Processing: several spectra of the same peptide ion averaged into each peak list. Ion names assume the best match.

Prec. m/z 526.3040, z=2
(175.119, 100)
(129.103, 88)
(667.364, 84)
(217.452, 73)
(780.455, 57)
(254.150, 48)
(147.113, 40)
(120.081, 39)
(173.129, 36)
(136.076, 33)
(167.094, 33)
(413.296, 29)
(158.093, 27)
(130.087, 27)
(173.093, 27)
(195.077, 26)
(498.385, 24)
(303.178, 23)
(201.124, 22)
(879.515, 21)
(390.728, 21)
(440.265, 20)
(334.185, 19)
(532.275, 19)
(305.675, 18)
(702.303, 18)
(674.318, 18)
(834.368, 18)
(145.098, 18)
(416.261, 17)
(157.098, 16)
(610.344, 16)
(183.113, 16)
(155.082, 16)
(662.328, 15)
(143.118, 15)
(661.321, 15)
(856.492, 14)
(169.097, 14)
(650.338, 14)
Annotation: 175.12 -> y1 +R | 303.18 -> y2 +Q | 416.26 -> y3 +I | 610.34 -> y4 +H(+57.02) | 305.68 -> y4^2 | 667.36 -> y5 +G | 334.19 -> y5^2 | 780.46 -> y6 +L | 390.73 -> y6^2 | 879.52 -> y7 +V | 440.27 -> y7^2 | 173.09 -> b2 +AT | 158.09 -> y1-NH3 | 650.34 -> y5-NH3 | 155.08 -> b2-H2O | 254.15 -> b3-H2O | 145.10 -> a2 | 173.13 -> internal-TV-CO | 183.11 -> internal-TV-H2O | 201.12 -> internal-TV
Likeliest peptide: ATVLGH(+57.02)IQR, probability 99%
Molecular formula: C45H78N16O13
Theoretical neutral mass: 1050.5934 Da
Explained intensity: 52%
Organism: Escherichia coli

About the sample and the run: The origin of the sample is Escherichia coli. Fragmented by HCD.